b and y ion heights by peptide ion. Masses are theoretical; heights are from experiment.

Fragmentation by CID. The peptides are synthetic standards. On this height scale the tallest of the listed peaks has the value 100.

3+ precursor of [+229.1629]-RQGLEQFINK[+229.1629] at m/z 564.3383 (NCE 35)
286.18 3 b_3++
302.21 2 y_3++
342.72 2 b_4++
375.74 1 y_4++
376.28 24 y_1
386.27 4 b_1
407.24 2 b_5++
471.27 4 b_6++
490.32 100 y_2
544.81 57 b_7++
571.35 1 b_3
603.40 51 y_3
658.37 2 b_9++
684.44 4 b_4
750.47 26 y_4
813.48 8 b_5
878.53 17 y_5
941.54 8 b_6
1007.57 1 y_6
1088.60 6 b_7
1177.68 1 y_8
1201.69 2 b_8

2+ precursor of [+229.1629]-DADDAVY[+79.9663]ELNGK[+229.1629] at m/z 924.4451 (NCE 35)
345.20 24 b_1
376.28 37 y_1
416.23 6 b_2
433.30 32 y_2
531.26 48 b_3
547.34 30 y_3
566.29 1 y_7++
646.29 100 b_4
659.32 2 y_9++
660.42 15 y_4
716.83 3 y_10++
717.33 23 b_5
752.35 2 y_11++
789.47 8 y_5
816.39 24 b_6
1032.50 16 y_6
1059.42 9 b_7
1131.56 10 y_7
1188.47 12 b_8
1202.60 73 y_8
1301.55 68 b_9
1317.63 35 y_9
1415.59 15 b_10
1432.66 7 y_10
1472.61 22 b_11
1503.69 23 y_11

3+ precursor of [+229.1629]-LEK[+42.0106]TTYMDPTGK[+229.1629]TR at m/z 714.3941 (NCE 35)
422.75 3 b_5++
444.78 100 y_6++
472.30 2 b_2
642.40 2 b_3
699.87 2 y_10++
743.45 1 b_4
750.39 1 y_11++
835.44 2 y_12++
844.50 2 b_5
888.55 4 y_6
899.96 2 y_13++
984.03 1 b_13++
1007.56 2 b_6
1253.63 27 b_8

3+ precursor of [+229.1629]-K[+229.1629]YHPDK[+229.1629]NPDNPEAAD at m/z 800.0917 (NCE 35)
375.75 2 b_2++
444.28 28 b_3++
502.21 11 y_5
550.32 20 b_5++
587.43 5 b_1
616.26 8 y_6
728.95 10 b_6++
750.49 7 b_2
756.36 99 y_12++
785.97 24 b_7++
828.34 4 y_8
834.50 1 b_8++
887.55 19 b_3
892.01 100 b_9++
942.38 2 y_9
949.03 51 b_10++
984.60 1 b_4
1062.08 2 b_12++
1097.60 1 b_13++
1099.63 7 b_5
1299.64 6 y_10
1511.72 5 y_12

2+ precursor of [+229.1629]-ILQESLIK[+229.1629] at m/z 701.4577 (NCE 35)
343.25 70 b_1
345.24 1 y_4++
376.28 61 y_1
456.34 67 b_2
473.79 7 y_6++
489.36 47 y_2
530.33 3 y_7++
584.40 48 b_3
602.44 25 y_3
689.48 60 y_4
713.44 42 b_4
800.47 34 b_5
818.52 45 y_5
913.56 50 b_6
946.58 47 y_6
1026.64 47 b_7
1059.66 100 y_7

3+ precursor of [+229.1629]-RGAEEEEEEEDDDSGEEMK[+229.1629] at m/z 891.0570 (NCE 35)
322.19 3 b_4++
376.28 16 y_1
386.27 7 b_1
451.23 11 b_6++
507.32 27 y_2
514.33 2 b_3
515.75 14 b_7++
580.28 23 b_8++
627.77 1 y_9++
636.36 31 y_3
643.37 5 b_4
644.80 33 b_9++
709.32 22 b_10++
756.81 1 y_11++
765.40 13 y_4
766.83 75 b_11++
772.42 7 b_5
821.34 2 y_12++
822.42 31 y_5
824.34 100 b_12++
881.86 55 b_13++
901.46 6 b_6
909.45 59 y_6
925.37 15 b_14++
953.88 16 b_15++
1014.90 1 y_15++
1018.41 17 b_16++
1024.48 35 y_7
1030.50 7 b_7
1082.93 21 b_17++
1139.51 32 y_8
1143.45 1 y_18++
1148.45 14 b_18++
1159.54 6 b_8
1254.54 14 y_9
1288.59 5 b_9
1383.58 6 y_10
1417.63 4 b_10
1512.62 4 y_11
1532.66 3 b_11
1641.66 2 y_12
1647.68 2 b_12
1762.71 2 b_13
1770.71 1 y_13
1899.75 1 y_14